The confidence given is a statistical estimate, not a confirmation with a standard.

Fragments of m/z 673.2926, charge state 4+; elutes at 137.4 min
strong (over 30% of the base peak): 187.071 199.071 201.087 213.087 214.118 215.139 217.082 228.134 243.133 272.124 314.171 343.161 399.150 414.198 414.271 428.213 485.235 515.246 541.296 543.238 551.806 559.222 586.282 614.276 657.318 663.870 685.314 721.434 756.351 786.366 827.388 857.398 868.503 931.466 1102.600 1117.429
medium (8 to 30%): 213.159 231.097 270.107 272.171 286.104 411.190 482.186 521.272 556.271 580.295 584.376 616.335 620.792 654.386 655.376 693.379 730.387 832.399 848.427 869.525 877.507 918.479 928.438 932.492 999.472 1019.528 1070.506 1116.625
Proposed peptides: {"AAAEAEAAAAAEAAKAEDAPDGETESSEG": "90%"}
Modified residues: none
Bond coverage: 8 of 28
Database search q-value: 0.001
Neutral mass: 2689.141 Da
Peak annotations: 187.071 y2-H2O, 685.314 b8, 756.351 b9, 614.276 b7, 343.161 b4, 414.198 b5, 827.388 b10, 543.238 b6, 399.150 int. DAPD, 272.124 int. AAE, 214.118 b3, 515.246 a6, 657.318 a8, 586.282 a7, 270.107 int. PDG

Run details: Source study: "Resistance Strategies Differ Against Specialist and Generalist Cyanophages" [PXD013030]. Sample conditions: organism: Synechococcus; treatment: uninfected. Protease for the digest: trypsin. Run on Q Exactive, fragmented with HCD.